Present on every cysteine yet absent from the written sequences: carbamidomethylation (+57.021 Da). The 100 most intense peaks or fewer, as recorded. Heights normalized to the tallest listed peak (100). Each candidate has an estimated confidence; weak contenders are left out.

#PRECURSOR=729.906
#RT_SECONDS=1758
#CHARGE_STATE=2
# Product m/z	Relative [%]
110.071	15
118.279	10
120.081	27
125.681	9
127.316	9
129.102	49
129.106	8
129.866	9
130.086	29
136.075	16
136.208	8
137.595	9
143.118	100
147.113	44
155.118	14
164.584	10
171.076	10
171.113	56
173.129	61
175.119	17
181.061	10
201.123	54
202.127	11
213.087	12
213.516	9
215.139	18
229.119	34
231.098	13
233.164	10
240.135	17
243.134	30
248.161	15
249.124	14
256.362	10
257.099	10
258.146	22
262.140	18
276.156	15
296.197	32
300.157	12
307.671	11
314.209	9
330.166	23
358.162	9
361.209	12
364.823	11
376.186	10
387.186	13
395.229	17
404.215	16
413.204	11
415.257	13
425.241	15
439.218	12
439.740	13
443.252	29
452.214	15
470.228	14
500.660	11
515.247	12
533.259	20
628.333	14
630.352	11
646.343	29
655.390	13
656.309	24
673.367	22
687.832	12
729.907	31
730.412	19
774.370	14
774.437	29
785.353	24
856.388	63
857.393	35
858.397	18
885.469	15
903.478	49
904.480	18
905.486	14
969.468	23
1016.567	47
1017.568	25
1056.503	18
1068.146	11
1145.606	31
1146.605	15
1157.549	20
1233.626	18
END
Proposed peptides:
1. LSLEIEKLEQEK (confidence 0.99)
Modifications: none
Formula: C64H111N15O23
Bonds covered: 11 of 11
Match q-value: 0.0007
Neutral mass: 1457.797 Da
Residues whose order the peaks leave open: none
Interpreted peaks:
173.129  a2
201.123  b2
129.102  y1-H2O
903.478  y7
1016.567  y8
147.113  y1
296.197  b3-H2O
729.907  parent 2+
1145.606  y9
774.437  y6
130.086  y1-NH3
443.252  b4
646.343  y5
1017.568  y8 iso1
330.166  int(SLE)
673.367  y11 2+
258.146  y2-H2O
533.259  y4
730.412  parent 2+ iso1
904.480  y7 iso1
404.215  y3
276.156  y2
1146.605  y9 iso1
885.469  y7-H2O
425.241  b4-H2O
905.486  y7 iso2
628.333  y5-H2O
415.257  a4
387.186  y3-NH3
515.247  y4-H2O
202.127  b2 iso1
314.209  b3

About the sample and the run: Protease used: trypsin. MS instrument: Q Exactive.